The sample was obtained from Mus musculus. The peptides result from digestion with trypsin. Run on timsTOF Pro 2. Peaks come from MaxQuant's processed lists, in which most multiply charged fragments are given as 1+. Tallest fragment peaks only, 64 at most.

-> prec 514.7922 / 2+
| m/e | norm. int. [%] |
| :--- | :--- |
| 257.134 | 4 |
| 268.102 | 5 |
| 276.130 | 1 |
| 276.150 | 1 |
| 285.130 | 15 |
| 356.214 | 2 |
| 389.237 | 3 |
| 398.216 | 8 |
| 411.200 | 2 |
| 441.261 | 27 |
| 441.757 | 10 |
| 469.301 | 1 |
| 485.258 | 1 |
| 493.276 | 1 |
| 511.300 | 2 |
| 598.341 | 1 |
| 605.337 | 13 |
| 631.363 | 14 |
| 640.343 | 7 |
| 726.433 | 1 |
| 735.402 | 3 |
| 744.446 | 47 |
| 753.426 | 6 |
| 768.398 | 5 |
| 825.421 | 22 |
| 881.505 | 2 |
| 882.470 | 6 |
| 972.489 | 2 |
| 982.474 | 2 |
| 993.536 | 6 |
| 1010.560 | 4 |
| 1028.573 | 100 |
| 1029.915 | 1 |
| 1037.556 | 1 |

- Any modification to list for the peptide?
  Nope.

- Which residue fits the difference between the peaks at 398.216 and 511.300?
  Between the peaks lies a gap of 113.084, matching leucine or isoleucine (L/I), for which the residue mass is 113.084.

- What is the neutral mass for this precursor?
  1027.570 Da, found by subtracting 1.00728 from the m/z and multiplying the difference by 2.

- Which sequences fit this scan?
  #1 FHLLELEK [0.99]

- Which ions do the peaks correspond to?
  276.150 y2 | 285.130 b2 | 356.214 internal LLE | 389.237 y3 | 398.216 b3 | 441.261 y7++ | 469.301 internal LLEL | 485.258 internal LELE | 493.276 internal HLLE | 511.300 b4 | 631.363 y5 | 640.343 b5 | 726.433 y6-H2O | 744.446 y6 | 753.426 b6 | 881.505 y7 | 882.470 b7 | 1028.573 precursor

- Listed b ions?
  b2, b3, b4, b5, b6 and b7.

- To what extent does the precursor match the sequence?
  The calculated m/z comes out at 514.7924, for an error of -0.4 ppm.

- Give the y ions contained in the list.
  y2, y3, y5, y6 and y7.

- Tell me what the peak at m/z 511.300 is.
  That peak, m/z 511.300, is b4: the first 4 residues (FHLL), charge 1+.